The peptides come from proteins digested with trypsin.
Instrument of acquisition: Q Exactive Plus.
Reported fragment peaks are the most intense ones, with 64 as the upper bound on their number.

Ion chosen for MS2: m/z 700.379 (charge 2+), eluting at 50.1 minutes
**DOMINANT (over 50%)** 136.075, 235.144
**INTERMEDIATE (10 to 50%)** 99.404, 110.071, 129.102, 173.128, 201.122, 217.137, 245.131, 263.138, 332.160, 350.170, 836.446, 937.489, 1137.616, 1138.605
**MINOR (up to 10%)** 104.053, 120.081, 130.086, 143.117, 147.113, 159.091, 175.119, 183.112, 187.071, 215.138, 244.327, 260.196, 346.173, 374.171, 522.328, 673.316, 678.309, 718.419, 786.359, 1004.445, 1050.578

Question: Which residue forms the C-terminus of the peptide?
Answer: The residue is lysine (K).

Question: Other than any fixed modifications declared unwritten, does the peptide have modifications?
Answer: No.

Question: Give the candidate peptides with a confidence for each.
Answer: VYSLTGEQYVLK (very strong)

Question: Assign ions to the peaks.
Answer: 129.102 y1-H2O, 130.086 y1-NH3, 136.075 imm(Y), 147.113 y1, 173.128 internal-SL-CO, 183.112 internal-SL-H2O, 187.071 internal-GE, 201.122 internal-SL, 215.138 internal-LT, 235.144 a2, 245.131 b2-H2O, 260.196 y2, 263.138 b2, 332.160 b3-H2O, 350.170 b3, 522.328 y4, 836.446 y7, 937.489 y8, 1050.578 y9, 1137.616 y10

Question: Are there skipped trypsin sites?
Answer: There are none.

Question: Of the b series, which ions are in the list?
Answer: b2 and b3.